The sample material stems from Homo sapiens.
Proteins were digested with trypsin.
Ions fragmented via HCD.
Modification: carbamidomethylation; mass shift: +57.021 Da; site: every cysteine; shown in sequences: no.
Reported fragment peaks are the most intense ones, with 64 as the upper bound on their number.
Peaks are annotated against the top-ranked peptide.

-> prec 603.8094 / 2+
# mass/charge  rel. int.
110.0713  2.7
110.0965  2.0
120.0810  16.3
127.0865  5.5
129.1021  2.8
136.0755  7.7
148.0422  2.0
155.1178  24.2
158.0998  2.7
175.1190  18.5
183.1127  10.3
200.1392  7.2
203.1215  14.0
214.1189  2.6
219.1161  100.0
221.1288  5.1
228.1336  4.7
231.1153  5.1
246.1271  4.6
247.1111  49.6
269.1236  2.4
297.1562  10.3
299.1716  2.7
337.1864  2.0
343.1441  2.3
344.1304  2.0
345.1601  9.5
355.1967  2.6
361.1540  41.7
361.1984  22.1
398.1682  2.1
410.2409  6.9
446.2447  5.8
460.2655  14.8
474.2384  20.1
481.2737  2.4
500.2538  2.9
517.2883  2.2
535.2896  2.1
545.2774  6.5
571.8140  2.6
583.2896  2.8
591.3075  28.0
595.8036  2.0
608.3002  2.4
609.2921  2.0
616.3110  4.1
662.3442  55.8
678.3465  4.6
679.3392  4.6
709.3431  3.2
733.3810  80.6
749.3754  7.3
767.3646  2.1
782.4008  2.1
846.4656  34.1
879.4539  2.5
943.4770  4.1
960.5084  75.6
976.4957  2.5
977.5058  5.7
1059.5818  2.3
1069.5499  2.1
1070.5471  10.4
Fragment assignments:
y1 +R: 175.1190
y2 +W: 361.1984
y3 +V: 460.2655
y4 +M: 591.3075
y5 +A: 662.3442
y6 +A: 733.3810
y7 +L: 846.4656
y8 +N: 960.5084
y9 +V: 1059.5818
b2 +M[+15.9949]V: 247.1111
b3 +N: 361.1540
b4 +L: 474.2384
b5 +A: 545.2774
b6 +A: 616.3110
y8-NH3: 943.4770
b2-CH4SO: 183.1127
b3-CH4SO: 297.1562
b3-H2O: 343.1441
b3-NH3: 344.1304
b4-CH4SO: 410.2409
b5-CH4SO: 481.2737
a2: 219.1161
a4: 446.2447
precursor-CH4SO++: 571.8140
int(NL-CO): 200.1392
int(MV-CO): 203.1215
int(VN): 214.1189
int(NL): 228.1336
int(MV): 231.1153
int(NLA): 299.1716
Ranked matches:
#1 M[+15.9949]VNLAAMVWR - 0.99
Mods: oxidation on M1
Theoretical neutral mass: 1205.6049 Da
Error: -0.6 ppm
Share of listed intensity explained: 80%
Cleavages seen: 9 of 9
Protein match: SREBP regulating gene protein (SPRING1, Q9H741)